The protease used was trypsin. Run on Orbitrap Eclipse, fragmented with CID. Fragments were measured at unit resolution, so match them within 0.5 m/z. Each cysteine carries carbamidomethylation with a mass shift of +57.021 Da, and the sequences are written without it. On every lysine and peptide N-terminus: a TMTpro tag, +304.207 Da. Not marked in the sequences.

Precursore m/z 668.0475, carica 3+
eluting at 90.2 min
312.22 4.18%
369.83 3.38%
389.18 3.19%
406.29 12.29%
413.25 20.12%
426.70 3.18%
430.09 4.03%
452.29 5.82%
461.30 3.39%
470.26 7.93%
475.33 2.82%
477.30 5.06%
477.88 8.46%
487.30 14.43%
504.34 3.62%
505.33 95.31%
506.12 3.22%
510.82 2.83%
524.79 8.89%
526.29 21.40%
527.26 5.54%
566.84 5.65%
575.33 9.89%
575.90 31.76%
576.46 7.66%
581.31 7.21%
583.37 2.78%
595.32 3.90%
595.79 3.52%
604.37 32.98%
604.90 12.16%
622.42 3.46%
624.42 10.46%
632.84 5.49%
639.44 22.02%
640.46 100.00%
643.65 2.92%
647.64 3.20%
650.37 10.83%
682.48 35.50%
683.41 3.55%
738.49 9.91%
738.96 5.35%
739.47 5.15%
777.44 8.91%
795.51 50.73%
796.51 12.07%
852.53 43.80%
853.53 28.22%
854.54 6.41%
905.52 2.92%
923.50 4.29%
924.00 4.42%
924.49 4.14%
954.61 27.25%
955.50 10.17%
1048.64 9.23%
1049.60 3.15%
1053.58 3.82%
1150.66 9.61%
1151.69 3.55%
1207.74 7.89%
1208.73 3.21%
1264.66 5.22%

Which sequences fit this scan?
  FETIGPVTDVLLTHR | 99%

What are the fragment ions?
{"b4 or b12++": 795.51, "b5": 852.53, "b10++ or b3": 682.48, "y11++": 604.37, "y8": 954.61, "y5": 639.44, "y4": 526.29, "y3": 413.25, "y8 isotope": 955.50, "y6": 738.49, "b8++": 575.33, "y10": 1150.66, "b7": 1048.64, "b4-H2O": 777.44, "b7++": 524.79, "y8++": 477.88, "y11": 1207.74, "b2": 581.31, "b1": 452.29, "b9++": 632.84, "b11++": 738.96, "b9": 1264.66, "y2": 312.22, "y9": 1053.58, "y10 isotope": 1151.69, "y5-NH3": 622.42, "y6++": 369.83, "y11 isotope": 1208.73, "b7 isotope": 1049.60, "b14-H2O++": 905.52}

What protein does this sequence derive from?
Metallo-beta-lactamase superfamily hydrolase (KY5_7885c, A0A291QN49), residues 123 to 137.

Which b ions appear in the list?
b1, b2, b5, b7, b8, b9 and b11.